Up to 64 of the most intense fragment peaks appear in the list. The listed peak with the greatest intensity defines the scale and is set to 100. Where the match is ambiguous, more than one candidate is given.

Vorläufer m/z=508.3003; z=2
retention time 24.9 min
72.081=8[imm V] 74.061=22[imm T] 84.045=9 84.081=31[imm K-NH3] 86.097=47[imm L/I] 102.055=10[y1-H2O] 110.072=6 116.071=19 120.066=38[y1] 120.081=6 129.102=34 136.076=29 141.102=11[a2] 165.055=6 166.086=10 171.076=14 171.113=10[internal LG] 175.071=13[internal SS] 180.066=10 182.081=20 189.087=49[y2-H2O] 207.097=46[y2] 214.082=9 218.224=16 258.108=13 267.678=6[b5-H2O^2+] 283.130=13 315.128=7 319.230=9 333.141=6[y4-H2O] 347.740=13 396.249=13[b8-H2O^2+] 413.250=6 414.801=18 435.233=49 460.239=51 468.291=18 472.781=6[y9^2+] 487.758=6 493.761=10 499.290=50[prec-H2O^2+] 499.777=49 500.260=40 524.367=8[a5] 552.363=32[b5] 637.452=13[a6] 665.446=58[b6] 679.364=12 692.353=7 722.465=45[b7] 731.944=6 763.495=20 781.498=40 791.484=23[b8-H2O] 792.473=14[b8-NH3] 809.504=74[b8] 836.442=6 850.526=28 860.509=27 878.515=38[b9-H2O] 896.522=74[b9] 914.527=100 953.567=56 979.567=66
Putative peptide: APRKVLGSST
Probability: 0.99
Chemical formula: C43H78N14O14
Error: +3.8 ppm
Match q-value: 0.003
Protein: PCNA-associated factor (PCLAF, Q15004)
Residues: 21-30
Taxon: Homo sapiens
Observed mass: 1014.586 Da
Stretches of unproven order: P2-V5

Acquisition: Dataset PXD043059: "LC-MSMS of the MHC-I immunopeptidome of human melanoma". Taxonomy: Homo sapiens. Data were acquired on peptides that had not been treated with a protease. Instrument | orbitrap.